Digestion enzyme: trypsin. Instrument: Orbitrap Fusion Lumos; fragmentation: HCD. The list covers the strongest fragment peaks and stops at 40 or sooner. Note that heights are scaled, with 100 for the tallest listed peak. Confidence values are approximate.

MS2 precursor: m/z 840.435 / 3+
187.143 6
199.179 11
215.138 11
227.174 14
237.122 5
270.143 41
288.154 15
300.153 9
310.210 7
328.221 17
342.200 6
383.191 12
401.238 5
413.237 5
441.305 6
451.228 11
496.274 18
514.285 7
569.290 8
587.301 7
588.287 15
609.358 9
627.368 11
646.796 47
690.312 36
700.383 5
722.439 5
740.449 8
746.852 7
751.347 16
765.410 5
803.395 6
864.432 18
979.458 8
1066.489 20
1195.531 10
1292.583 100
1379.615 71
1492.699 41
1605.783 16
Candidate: SSLLDALTLLLSPESDLYHFER
ID confidence: very high, 99%
PTMs: none
Formula: C114H179N27O37
Calculated mass: 2518.2955 Da
Bond coverage: 15 of 21
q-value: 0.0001
Neutral mass: 2518.283 Da
Residues whose order the peaks leave open: S1-L3, D5-A6, T8-L9, F20-R22
Labelled peaks: int(LT-CO) = 187.143; int(LL-CO) = 199.179; int(LT) = 215.138; int(LL) = 227.174; b3-H2O = 270.143; b3 = 288.154; int(LDA) = 300.153; int(LTL-H2O) = 310.210; int(LTL) = 328.221; int(LLD) = 342.200; b4 = 401.238; int(LLDA) = 413.237; int(LTLL) = 441.305; y3 = 451.228; b6-H2O = 569.290; b6 = 587.301; y4 = 588.287; y10++ = 646.796; y11++ = 690.312; b7 = 700.383; y12++ = 746.852; y5 = 751.347; y13++ = 803.395; y6 = 864.432; y7 = 979.458; y8 = 1066.489; y9 = 1195.531; y10 = 1292.583; y11 = 1379.615; y12 = 1492.699; y13 = 1605.783